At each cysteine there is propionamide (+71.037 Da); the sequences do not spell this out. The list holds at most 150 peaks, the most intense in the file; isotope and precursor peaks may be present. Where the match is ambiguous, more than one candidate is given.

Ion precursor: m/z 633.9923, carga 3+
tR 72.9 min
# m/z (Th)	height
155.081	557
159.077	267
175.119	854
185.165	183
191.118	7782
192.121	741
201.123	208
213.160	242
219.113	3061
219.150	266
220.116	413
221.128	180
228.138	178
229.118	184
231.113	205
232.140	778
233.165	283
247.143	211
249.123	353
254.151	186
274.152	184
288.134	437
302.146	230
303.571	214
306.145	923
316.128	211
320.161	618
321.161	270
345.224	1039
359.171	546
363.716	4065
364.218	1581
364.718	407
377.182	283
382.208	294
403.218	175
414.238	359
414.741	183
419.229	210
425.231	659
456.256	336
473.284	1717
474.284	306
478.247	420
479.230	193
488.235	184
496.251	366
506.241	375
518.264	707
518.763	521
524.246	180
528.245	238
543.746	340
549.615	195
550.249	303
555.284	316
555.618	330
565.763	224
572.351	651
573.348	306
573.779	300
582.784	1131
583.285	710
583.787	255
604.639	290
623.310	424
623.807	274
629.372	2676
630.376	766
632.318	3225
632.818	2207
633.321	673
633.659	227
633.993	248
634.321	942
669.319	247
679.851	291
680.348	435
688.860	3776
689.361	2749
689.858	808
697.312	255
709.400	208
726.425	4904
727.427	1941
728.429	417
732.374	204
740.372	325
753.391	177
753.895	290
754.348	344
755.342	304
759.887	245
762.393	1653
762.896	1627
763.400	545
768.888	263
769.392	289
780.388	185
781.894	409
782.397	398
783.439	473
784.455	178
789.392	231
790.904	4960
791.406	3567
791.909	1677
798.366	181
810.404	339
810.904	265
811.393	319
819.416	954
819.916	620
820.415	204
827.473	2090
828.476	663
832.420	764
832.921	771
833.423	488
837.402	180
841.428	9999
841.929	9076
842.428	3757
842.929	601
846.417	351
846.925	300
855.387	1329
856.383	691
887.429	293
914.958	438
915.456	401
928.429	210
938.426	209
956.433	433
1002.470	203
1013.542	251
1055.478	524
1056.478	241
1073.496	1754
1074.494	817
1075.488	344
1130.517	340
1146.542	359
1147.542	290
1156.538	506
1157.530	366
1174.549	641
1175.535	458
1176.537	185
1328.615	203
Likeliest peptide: AFTGFIVEADTPGVQIGR with a sodium ion in place of a proton (+21.982 Da) (unlocalised)
Est. probability: 90%
Protein match: Medium-chain specific acyl-CoA dehydrogenase, mitochondrial (ACADM, Q3SZB4)
Residues: 218-235
Taxon: Bos taurus
Fragment assignments:
155.081  internal PG
159.077  internal TG
175.119  y1
185.165  internal IV-CO
191.118  a2
192.121  a2 isotope
213.160  internal IV
219.113  b2
220.116  b2 isotope
221.128  internal FT-CO
231.113  internal FT-H2O
232.140  y2
249.123  internal FT
254.151  internal PGV
288.134  internal FTG-H2O
302.146  b3-H2O
306.145  internal FTG
320.161  b3
321.161  b3 isotope
345.224  y3
359.171  b4-H2O
363.716  y7 2+
364.218  y7 2+ isotope
364.718  y7 2+ 2nd isotope
377.182  b4
382.208  internal PGVQ
414.238  y8 2+
414.741  y8 2+ isotope
419.229  internal TGFI
456.256  y4-NH3
473.284  y4
474.284  y4 isotope
496.251  a5
506.241  b5-H2O
524.246  b5
572.351  y5
573.779  y11-H2O 2+
582.784  y11 2+
583.285  y11 2+ isotope
583.787  y11 2+ 2nd isotope
623.310  y12-H2O 2+
623.807  y12-H2O 2+ isotope
629.372  y6
630.376  y6 isotope
632.318  y12 2+
632.818  y12 2+ isotope
633.321  y12 2+ 2nd isotope
633.993  p 3+
679.851  y13-H2O 2+
680.348  y13-NH3 2+
688.860  y13 2+
689.361  y13 2+ isotope
689.858  y13 2+ 2nd isotope
709.400  y7-NH3
726.425  y7
727.427  y7 isotope
728.429  y7 2nd isotope
753.391  y14-H2O 2+
753.895  y14-H2O 2+ isotope
762.393  y14 2+
762.896  y14 2+ isotope
763.400  y14 2+ 2nd isotope
781.894  y15-H2O 2+
782.397  y15-H2O 2+ isotope
790.904  y15 2+
791.406  y15 2+ isotope
791.909  y15 2+ 2nd isotope
827.473  y8
828.476  y8 isotope
832.420  y16-H2O 2+
832.921  y16-H2O 2+ isotope
833.423  y16-H2O 2+ 2nd isotope
841.428  y16 2+
841.929  y16 2+ isotope
842.428  y16 2+ 2nd isotope
842.929  y16 2+ 3rd isotope
887.429  b8
914.958  y17 2+
915.456  y17 2+ isotope
1013.542  y10
1055.478  b10-H2O
1056.478  b10-H2O isotope
1073.496  b10
1074.494  b10 isotope
1075.488  b10 2nd isotope
1146.542  y11-H2O
1147.542  y11-H2O isotope
1328.615  b13

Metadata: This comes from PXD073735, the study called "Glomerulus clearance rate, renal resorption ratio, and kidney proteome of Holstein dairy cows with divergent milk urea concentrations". Material from Bos taurus was analysed. enzyme=trypsin. Mass spectrometer used: Q Exactive HF.